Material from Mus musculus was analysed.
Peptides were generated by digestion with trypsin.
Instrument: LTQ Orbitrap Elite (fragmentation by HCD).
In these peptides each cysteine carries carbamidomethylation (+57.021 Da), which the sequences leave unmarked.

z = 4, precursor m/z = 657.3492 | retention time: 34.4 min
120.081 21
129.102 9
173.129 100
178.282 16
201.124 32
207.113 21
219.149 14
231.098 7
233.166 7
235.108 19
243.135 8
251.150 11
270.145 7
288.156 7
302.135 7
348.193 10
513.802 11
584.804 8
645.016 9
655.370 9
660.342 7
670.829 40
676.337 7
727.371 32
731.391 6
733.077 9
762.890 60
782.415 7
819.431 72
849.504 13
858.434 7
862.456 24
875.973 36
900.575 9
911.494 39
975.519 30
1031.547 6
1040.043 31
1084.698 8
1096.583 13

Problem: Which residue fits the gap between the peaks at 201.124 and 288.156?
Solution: The step is 87.032; serine (S) has residue mass 87.032 and matches it.

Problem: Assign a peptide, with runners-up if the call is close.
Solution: SLSFLEQAIIALGDQNRDHVPFR
Conf.: confident

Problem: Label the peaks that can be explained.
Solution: 655.370 y5, 584.804 y9²⁺, 670.829 y11²⁺, 727.371 y12²⁺, 762.890 y13²⁺, 819.431 y14²⁺, 875.973 y15²⁺, 911.494 y16²⁺, 975.519 y17²⁺, 1040.043 y18²⁺, 1096.583 y19²⁺, 731.391 y19³⁺, 201.124 b2, 288.156 b3, 270.145 b3-H2O, 858.434 b8-H2O, 173.129 a2, 207.113 internal SF-CO, 235.108 internal SF, 243.135 internal LE, 348.193 internal LSF, 120.081 imm F